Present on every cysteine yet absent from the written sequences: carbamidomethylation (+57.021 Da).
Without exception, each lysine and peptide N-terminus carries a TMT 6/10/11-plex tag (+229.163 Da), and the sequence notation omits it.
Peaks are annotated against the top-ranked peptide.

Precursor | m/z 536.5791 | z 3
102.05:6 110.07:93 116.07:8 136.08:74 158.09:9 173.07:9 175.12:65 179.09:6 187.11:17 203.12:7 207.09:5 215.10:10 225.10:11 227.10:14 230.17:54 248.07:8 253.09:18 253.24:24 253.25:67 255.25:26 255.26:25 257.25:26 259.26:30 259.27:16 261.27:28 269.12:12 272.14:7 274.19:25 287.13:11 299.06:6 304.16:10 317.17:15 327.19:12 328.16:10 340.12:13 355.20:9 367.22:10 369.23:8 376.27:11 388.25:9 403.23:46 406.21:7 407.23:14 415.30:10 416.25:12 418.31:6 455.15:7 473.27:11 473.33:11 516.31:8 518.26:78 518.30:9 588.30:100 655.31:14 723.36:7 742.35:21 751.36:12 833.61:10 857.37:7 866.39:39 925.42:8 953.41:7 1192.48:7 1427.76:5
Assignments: 102.05 [immonium E], 110.07 [immonium H], 136.08 [immonium Y], 158.09 [y1-NH3], 175.12 [y1], 187.11 [int. DV-CO], 207.09 [int. SH-H2O], 215.10 [int. DV], 225.10 [int. SH], 230.17 [whole tag], 253.09 [int. HD], 287.13 [y2-NH3], 304.16 [y2], 328.16 [y5^2+], 340.12 [int. DSH], 388.25 [a1], 403.23 [y3], 416.25 [b1], 455.15 [int. DSHD], 473.27 [b2], 518.26 [y4], 588.30 [b3], 655.31 [y5], 723.36 [a4], 742.35 [y6], 751.36 [b4], 857.37 [y7], 866.39 [b5], 925.42 [a6], 953.41 [b6], 1192.48 [y10]
Possible peptides:
- WGDYDSHDVER (0.99)
Monoisotopic mass: 1606.7215 Da
Measured neutral mass: 1606.715 Da
Stretches of unproven order: none

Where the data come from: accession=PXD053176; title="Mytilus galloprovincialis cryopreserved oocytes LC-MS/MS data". Material from Mytilus galloprovincialis was analysed. Sample conditions: material: oocytes; multiplexed conditions: seawater control, DMSO 1.5 M, ethylene glycol 1.5 M, each cryoprotectant with flash freezing or monitored slow freezing; fraction: 1. The peptides come from proteins digested with trypsin. Acquisition was done on LTQ Orbitrap Elite.